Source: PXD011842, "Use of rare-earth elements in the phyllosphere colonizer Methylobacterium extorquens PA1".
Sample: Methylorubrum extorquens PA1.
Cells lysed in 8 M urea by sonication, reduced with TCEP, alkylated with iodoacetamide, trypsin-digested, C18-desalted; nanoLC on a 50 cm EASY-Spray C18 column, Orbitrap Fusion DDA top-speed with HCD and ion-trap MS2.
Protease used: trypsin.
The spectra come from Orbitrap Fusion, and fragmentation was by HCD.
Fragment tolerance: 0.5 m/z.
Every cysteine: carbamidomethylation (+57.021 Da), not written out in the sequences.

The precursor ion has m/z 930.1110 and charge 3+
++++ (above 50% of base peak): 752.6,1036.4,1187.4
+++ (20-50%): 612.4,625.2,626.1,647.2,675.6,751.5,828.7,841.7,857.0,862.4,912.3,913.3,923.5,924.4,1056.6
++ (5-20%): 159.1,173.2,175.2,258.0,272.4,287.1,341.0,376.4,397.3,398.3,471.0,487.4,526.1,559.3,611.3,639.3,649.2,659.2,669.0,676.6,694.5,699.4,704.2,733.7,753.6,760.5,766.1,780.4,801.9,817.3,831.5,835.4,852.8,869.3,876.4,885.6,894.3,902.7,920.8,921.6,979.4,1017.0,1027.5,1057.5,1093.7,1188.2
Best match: unassigned
Neutral mass: 2787.311 Da